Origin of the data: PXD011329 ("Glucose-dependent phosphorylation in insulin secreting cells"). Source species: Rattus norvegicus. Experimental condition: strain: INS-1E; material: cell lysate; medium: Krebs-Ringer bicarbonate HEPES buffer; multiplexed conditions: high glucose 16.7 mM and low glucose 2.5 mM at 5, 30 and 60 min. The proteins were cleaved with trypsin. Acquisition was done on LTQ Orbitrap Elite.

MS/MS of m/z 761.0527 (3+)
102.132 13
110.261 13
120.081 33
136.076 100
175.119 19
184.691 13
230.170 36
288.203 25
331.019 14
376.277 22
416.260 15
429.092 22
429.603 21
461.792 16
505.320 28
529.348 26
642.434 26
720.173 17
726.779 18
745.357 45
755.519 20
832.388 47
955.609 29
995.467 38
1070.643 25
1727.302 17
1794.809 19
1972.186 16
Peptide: [+229.1629]-DPTSDSYSEDAELLLQIR [0.99]
Mods: a TMT 6/10/11-plex tag on the N-terminus
Theoretical neutral mass: 2280.1324 Da
Error: +1.7 ppm
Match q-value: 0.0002
Protein match: SUMO-activating enzyme subunit 1 (Sae1, Q6AXQ0)
Organism: Rattus norvegicus
Precursor neutral mass: 2280.136 Da
Order taken from the database: D1-D5, S8-D10, A11-E12
Annotated peaks:
y1 175.119
y2 288.203
y3 416.260
y4 529.348
y5 642.434
y6 755.519
y8 955.609
b5 745.357
b6 832.388
b7 995.467
imm. Y 136.076
cleaved tag 230.170